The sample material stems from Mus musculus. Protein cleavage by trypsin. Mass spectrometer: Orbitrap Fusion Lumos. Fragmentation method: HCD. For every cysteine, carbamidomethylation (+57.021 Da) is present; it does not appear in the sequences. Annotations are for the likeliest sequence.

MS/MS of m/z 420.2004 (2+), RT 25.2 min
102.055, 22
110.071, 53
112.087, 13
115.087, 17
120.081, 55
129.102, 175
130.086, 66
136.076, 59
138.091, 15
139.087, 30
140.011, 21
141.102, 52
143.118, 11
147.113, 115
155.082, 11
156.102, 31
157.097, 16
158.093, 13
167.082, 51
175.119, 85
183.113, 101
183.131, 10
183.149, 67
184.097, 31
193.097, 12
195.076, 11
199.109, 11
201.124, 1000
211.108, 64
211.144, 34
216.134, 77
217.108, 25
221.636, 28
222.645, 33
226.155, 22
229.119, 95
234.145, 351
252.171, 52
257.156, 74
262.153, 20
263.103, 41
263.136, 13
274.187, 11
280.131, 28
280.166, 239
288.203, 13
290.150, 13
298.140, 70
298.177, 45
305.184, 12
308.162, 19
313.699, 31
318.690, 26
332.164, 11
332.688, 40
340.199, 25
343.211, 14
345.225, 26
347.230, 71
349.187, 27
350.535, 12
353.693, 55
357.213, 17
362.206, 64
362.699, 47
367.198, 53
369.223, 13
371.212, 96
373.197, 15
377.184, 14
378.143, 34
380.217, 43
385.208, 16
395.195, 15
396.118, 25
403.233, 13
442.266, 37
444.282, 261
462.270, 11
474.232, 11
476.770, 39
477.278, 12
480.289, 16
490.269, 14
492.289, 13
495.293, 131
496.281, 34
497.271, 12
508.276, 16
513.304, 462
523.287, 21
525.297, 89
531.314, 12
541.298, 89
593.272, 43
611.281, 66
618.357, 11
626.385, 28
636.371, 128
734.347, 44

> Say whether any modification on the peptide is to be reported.
Reportable modification: yes; phosphorylation on S3.

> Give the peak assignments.
147.11 = y1; 234.15 = y2; 347.23 = y3; 444.28 = y4; 222.65 = y4++; 611.28 = y5; 229.12 = b2; 396.12 = b3; 129.10 = y1-H2O; 130.09 = y1-NH3; 216.13 = y2-H2O; 513.30 = y5-H3PO4; 593.27 = y5-H2O; 257.16 = y5-H3PO4++; 626.39 = y6-H3PO4; 313.70 = y6-H3PO4++; 211.11 = b2-H2O; 298.14 = b3-H3PO4; 395.20 = b4-H3PO4; 508.28 = b5-H3PO4; 201.12 = a2; 371.21 = prec-H3PO4++; 183.15 = internal PI-CO; 211.14 = internal PI; 280.17 = internal PIS-H2O; 298.18 = internal PIS; 378.14 = internal LS[+79.9663]P

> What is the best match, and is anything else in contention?
DLS[+79.9663]PISK
Certainty: 99%

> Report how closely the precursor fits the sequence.
With a calculated m/z of 420.1992, the error comes to +3.0 ppm.

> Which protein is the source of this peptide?
Voltage-dependent calcium channel gamma-3 subunit (Cacng3, Q9JJV5), residues 246 to 252.

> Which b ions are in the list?
b2 and b3.

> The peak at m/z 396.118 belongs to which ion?
That peak, m/z 396.118, is b3: the first 3 residues (DLS), charge 1+.